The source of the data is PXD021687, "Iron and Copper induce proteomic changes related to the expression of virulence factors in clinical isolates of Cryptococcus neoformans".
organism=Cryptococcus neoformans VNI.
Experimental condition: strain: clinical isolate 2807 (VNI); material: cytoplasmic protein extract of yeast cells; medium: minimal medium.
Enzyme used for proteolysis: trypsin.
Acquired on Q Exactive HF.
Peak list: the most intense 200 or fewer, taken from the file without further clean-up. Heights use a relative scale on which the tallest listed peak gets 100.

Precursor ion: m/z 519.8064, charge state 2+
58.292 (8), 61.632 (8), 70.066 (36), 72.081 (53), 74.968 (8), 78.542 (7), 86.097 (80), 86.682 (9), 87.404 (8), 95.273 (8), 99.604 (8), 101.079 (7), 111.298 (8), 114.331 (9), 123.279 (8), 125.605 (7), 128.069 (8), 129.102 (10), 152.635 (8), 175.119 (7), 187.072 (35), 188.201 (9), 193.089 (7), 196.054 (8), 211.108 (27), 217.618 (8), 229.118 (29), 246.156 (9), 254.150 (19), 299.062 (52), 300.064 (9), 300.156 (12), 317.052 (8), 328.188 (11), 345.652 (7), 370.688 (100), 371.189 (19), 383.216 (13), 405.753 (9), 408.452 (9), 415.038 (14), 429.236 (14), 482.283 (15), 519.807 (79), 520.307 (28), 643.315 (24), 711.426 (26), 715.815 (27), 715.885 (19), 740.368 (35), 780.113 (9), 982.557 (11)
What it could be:
1) (ac)-SVVTKVHAR (99%)
PTMs: acetylation on the N-terminus
Chemical formula: C45H79N15O13
Calculated mass: 1037.5982 Da
Share of listed intensity explained: 32%
Backbone bonds with an ion: 7 of 8
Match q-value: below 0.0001
Source protein: phosphopyruvate hydratase (CNAG_03072, J9VGV0)
Residues: 2-10
Order not shown by the fragments: S1-V2
Explained peaks: 175.119 y1 | 246.156 y2 | 383.216 y3 | 482.283 y4 | 711.426 y6 | 405.753 y7^2 | 229.118 b2 | 328.188 b3 | 429.236 b4 | 211.108 b2-H2O | 519.807 p^2 | 72.081 Imm-V | 520.307 p^2 M+1